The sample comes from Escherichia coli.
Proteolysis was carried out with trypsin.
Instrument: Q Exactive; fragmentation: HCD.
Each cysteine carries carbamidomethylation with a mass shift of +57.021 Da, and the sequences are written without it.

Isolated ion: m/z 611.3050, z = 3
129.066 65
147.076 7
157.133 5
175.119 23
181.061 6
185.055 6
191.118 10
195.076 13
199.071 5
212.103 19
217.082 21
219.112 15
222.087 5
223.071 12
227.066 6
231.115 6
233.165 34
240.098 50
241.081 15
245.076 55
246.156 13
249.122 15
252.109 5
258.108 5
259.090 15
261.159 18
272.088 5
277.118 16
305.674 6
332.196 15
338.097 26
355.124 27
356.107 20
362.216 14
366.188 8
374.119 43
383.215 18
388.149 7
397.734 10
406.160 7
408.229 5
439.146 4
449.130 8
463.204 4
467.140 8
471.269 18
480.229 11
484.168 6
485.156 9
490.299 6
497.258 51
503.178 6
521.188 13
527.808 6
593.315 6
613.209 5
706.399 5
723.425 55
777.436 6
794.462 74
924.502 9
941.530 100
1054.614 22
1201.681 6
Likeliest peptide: EQDEEFIFALLNHAR
Posterior probability: 0.99
Other contenders: none close
Molecular formula: C82H122N22O26
Precursor error: +1.7 ppm
Share of listed intensity explained: 80%
Protein match: Oxygen-independent coproporphyrinogen III oxidase (hemN, P32131)
Position in protein: 185-199
Neutral mass: 1830.893 Da
Residues whose order the peaks leave open: E1-Q2, D3-E5
Peak assignments:
175.119  y1
191.118  int. FA-CO
217.082  int. DE-CO
219.112  int. FA
227.066  int. DE-H2O
233.165  int. FI-CO
240.098  b2-H2O
241.081  b2-NH3
245.076  int. DE
246.156  y2
249.122  int. EF-CO
252.109  int. NH
258.108  b2
259.090  int. EE
261.159  int. FI
277.118  int. EF
305.674  y5++
332.196  int. IFA
355.124  b3-H2O
356.107  b3-NH3
362.216  y6++
366.188  y3-NH3
374.119  int. DEE
383.215  y3
388.149  int. EEF-H2O
397.734  y7++
406.160  int. EEF
408.229  int. FIF
471.269  y8++
480.229  y4-NH3
484.168  b4-H2O
497.258  y4
521.188  int. DEEF
527.808  y9++
593.315  y5-NH3
613.209  b5-H2O
706.399  y6-NH3
723.425  y6
777.436  y7-NH3
794.462  y7
924.502  y8-NH3
941.530  y8
1054.614  y9
1201.681  y10